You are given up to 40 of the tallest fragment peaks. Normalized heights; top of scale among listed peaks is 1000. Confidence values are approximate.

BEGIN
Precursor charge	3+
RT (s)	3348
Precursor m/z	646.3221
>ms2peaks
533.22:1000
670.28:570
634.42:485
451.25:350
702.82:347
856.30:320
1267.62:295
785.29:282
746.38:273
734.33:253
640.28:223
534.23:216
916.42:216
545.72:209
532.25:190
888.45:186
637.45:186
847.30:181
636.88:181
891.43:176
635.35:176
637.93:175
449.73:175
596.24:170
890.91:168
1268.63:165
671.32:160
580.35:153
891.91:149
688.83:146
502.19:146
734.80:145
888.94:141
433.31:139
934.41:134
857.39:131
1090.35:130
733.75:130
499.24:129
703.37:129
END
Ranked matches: {"[TMTpro]-QVDVTSFADHPC[Carbamidomethyl]TR": "secure, 99%"}
Modified residues: a TMTpro tag on the N-terminus and carbamidomethylation on C12; Calculated monoisotopic mass: 1935.9434 Da; Bond coverage: 9 of 13; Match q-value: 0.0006; Protein: Agrin (AGRN, A0A1D5QLN8); Location: 1810-1823; Organism: Macaca mulatta
Identified fragments: y4 533.22, y5 670.28, y6 785.29, y7 856.30, y8(2+) 502.19, y9 1090.35, y9(2+) 545.72, y10(2+) 596.24, b1 433.31, b2 532.25, b4 746.38, b5 847.30, b6 934.41, b9 1267.62, b9(2+) 634.42, b10(2+) 702.82, y11-18(2+) 636.88, b6-18 916.42, precursor-18(3+) 640.28, y4 13C 534.23, y5 13C 671.32, y7 13C 857.39, b9 13C 1268.63

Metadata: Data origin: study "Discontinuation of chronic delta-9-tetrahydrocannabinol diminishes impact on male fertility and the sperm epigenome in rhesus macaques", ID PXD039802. The analysed material came from Macaca mulatta. Conditions of this sample: run type: fraction series; material: seminal fluid; mixed conditions: pre-THC, moderate THC, heavy THC and post-discontinuation samples plus pooled reference. enzyme=trypsin. The mass spectrometer used for acquisition was Orbitrap Fusion. Fragments were measured at unit resolution, so match them within 0.5 m/z.